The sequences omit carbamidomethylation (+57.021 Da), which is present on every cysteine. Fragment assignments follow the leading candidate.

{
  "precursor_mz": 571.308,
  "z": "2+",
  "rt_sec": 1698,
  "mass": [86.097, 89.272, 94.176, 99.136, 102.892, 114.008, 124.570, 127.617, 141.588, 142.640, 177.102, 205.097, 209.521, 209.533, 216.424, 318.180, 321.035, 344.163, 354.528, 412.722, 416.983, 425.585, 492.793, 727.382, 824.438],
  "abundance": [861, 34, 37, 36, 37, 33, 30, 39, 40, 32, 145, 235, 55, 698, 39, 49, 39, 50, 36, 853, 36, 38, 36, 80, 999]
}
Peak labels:
ion	m/z
immonium L/I	86.097
a2	177.102
b2	205.097
b3	318.180
y8(2+)	412.722
y7	727.382
y8	824.438
Call: GFIPGSHISAR
Confidence in the match: 90%
Also possible: -
Modified residues: none; Chemical formula: C51H80N16O14; Explained intensity: 71%; Protein's organism: Synechocystis sp.; Neutral mass: 1140.601 Da; Order not shown by the fragments: G1-F2, G5-R11

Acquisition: The material is from Synechocystis sp. PCC 6803 substr. GT-I. Sample details: strain: PCC 6803 substrain GT-I; material: cells; medium: BG-11; setting: turbidostat photobioreactor, artificial day-night light regime, 7% CO2. The protein sample was treated with trypsin for digestion. Setup: Q Exactive HF, HCD.